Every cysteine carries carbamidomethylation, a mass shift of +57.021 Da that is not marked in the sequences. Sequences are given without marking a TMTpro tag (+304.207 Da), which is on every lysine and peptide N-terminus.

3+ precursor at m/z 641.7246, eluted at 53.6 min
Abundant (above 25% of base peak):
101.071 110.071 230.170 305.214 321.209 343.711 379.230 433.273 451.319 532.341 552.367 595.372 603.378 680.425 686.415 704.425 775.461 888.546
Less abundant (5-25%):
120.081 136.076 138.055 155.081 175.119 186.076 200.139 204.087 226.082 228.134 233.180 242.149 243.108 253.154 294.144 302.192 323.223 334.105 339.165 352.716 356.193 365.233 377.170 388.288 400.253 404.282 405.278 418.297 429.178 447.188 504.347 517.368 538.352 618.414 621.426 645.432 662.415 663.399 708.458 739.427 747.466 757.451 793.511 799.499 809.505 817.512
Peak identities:
451.319	y1
552.367	y2
680.425	y3
793.511	y4
433.273	b1
532.341	b2
603.378	b3
704.425	b4
775.461	b5
888.546	b6
662.415	y3-H2O
663.399	y3-NH3
686.415	b4-H2O
757.451	b5-H2O
405.278	a1
504.347	a2
747.466	a5
200.139	NL-CO internal
228.134	NL internal
242.149	LQ internal
243.108	QN internal
356.193	LQN internal
101.071	Q immonium
305.214	intact tag
Proposed peptide: QVATALQNLQTK - secure, 99%
Mods: only the fixed ones; Chemical formula: C72[13C]14H149N19[15N]4O25; Calculated mass: 1922.1446 Da; Mass error: +3.8 ppm; Explained intensity: 55%; Cleavages seen: 10 of 11; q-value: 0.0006; Observed mass: 1922.152 Da; Stretches of unproven order: Q7-N8

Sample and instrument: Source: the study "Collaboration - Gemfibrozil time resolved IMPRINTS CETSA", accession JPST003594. Source species: Homo sapiens. Sample details: strain: PC3; fraction: 18. Peptides were generated by digestion with trypsin. Acquisition details: instrument Q Exactive, fragmentation HCD.